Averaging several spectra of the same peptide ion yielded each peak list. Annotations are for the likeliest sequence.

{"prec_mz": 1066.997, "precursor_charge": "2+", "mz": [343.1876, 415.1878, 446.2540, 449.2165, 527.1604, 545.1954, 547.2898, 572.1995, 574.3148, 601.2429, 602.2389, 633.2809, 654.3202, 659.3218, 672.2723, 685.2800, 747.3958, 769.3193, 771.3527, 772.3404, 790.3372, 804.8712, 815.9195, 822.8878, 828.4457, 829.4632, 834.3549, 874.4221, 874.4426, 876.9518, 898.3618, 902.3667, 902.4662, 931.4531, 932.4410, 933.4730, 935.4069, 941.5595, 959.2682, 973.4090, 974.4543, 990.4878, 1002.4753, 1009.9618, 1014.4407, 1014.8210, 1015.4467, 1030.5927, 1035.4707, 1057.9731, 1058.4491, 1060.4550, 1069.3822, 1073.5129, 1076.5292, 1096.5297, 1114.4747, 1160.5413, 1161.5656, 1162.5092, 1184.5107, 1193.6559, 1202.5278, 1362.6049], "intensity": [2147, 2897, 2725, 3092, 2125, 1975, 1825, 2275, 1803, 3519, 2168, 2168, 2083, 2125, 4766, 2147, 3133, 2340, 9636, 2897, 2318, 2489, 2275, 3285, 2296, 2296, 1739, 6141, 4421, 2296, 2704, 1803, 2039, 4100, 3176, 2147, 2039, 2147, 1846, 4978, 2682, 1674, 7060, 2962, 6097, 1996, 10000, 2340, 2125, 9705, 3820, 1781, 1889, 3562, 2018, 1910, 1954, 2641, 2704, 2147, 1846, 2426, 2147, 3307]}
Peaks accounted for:
415.1878: b4
446.2540: y4
574.3148: y5
601.2429: b6
602.2389: b6 M+1
672.2723: b7
771.3527: b8
874.4426: y9
902.3667: b9
931.4531: y10
932.4410: y10 M+1
973.4090: b10
1002.4753: y11
1057.9731: p-H2O^2
1058.4491: p-NH3^2
1060.4550: b11
1073.5129: y12
1160.5413: y13
1184.5107: b13-H2O
1202.5278: b13
1362.6049: y15
Hits:
1) DPTTADAVMASAAGDGGAQLASR, probability 99%
PTMs: none
Theoretical neutral mass: 2131.9804 Da
Intensity explained: 42%
Backbone bonds with an ion: 12 of 22
Order not shown by the fragments: D1-T4, A5-D6, D15-A18, L20-R23

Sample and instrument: The sample was sourced from Zea mays. Tandem mass spectra were obtained by CID.